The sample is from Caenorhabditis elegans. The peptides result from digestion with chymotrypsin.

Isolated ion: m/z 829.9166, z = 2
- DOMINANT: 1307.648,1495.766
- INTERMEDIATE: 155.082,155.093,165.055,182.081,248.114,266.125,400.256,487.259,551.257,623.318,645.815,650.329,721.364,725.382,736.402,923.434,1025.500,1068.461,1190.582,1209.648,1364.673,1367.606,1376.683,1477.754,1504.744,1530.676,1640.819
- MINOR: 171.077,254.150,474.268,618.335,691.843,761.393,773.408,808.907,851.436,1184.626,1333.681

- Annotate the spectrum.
  182.081 y1 +Y, 736.402 y6, 851.436 y7 +D, 761.393 y13++, 266.125 b2 +HQ, 923.434 b8, 1307.648 b11 +RLD, 1364.673 b12 +G, 1477.754 b13 +L, 1190.582 y10-NH3, 1376.683 y12-NH3, 1504.744 y13-NH3, 248.114 b2-H2O, 645.815 b11-NH3++

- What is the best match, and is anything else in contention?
  1) HQSVAERDRLDGLY	0.99

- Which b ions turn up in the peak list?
  b2, b8, b11, b12 and b13.

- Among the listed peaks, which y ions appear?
  y1, y6, y7 and y13.

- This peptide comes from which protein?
  Succinate dehydrogenase [ubiquinone] iron-sulfur subunit, mitochondrial (sdhb-1, Q09545), residues 185 to 198; the same sequence is also encoded elsewhere (other genes: 1).